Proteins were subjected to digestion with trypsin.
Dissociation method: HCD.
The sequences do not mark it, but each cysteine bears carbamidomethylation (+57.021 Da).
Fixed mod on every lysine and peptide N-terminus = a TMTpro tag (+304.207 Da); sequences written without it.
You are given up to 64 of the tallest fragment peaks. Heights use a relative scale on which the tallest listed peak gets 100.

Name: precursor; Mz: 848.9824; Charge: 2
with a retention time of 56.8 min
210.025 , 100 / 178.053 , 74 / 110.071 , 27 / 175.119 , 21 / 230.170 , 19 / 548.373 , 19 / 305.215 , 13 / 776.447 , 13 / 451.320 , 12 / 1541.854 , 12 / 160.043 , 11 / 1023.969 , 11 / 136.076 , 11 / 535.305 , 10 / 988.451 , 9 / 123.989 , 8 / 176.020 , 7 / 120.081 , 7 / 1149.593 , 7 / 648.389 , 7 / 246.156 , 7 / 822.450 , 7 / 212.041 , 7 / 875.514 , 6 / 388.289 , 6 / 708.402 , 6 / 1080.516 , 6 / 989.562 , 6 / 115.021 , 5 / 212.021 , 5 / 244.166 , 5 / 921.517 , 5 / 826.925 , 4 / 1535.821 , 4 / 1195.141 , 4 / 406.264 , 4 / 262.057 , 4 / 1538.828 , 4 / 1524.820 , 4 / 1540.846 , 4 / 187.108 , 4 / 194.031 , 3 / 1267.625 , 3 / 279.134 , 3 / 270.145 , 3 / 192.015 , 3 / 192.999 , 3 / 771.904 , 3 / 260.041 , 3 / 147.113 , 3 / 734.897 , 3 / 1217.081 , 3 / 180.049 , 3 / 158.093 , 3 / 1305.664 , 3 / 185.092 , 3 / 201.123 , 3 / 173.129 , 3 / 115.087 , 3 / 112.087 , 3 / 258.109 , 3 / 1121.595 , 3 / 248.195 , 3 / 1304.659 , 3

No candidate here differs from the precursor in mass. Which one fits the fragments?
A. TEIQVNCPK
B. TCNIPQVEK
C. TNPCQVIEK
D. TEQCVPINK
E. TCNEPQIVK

Option A: TEIQVNCPK.

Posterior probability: 99%
Fragment annotation:
305.215: intact tag
406.264: b1
451.320: y1
535.305: b2
548.373: y2
648.389: b3
708.402: y3
776.447: b4
822.450: y4
875.514: b5
921.517: y5
989.562: b6
1121.595: a7
1149.593: b7